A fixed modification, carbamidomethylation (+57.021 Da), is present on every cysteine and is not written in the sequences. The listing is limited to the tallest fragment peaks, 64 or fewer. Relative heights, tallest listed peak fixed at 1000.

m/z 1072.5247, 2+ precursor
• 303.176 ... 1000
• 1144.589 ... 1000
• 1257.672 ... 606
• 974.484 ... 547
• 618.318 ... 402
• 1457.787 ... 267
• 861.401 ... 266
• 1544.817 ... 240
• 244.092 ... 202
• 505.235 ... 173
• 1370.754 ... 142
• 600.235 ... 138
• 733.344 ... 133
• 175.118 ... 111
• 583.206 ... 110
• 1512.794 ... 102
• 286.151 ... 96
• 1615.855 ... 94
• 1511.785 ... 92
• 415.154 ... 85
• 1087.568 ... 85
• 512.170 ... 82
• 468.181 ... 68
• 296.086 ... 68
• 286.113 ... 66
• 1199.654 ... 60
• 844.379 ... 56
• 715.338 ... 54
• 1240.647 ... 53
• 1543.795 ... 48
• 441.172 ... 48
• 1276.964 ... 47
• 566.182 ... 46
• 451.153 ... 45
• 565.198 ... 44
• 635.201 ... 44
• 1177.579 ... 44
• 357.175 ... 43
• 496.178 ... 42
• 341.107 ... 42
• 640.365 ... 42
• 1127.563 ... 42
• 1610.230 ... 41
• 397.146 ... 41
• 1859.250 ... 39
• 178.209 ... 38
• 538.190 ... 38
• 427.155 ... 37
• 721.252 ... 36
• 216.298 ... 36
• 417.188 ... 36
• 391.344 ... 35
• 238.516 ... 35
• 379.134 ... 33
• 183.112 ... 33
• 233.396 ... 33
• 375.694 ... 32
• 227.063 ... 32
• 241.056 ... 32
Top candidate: DQNGNASSIIGIIQDISDQR, 0.99
PTMs: none | Elemental formula: C87H146N28O35 | Error: -7.3 ppm | Intensity explained: 82% | Bonds covered: 16 of 19 | Source protein: histidine kinase (Fjoh_4479, A5FBD1) | Protein positions: 230-249 | Protein's organism: Flavobacterium johnsoniae
Peak identities:
y1+	175.118
b2-NH3+	227.063
b2+	244.092
int. NGN	286.113
y2-NH3+	286.151
y2+	303.176
b3-NH3+	341.107
int. IQD	357.175
b4-H2O+	397.146
b4+	415.154
y4+	505.235
b5-NH3+	512.170
b6-NH3+	583.206
b6+	600.235
y5+	618.318
y6-H2O+	715.338
y6+	733.344
y7-NH3+	844.379
y7+	861.401
y8+	974.484
y9+	1087.568
y10-NH3+	1127.563
y10+	1144.589
y11-NH3+	1240.647
y11+	1257.672
y12+	1370.754
y13+	1457.787
y14+	1544.817
y15+	1615.855

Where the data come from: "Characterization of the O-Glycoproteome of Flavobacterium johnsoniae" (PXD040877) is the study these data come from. Organism(s): Flavobacterium johnsoniae UW101. Sample conditions: strain: UW101; material: soluble fraction; extract: SDS-PAGE gel bands, trypsin digest. Protease for the digest: trypsin. The data come from Orbitrap Fusion Lumos.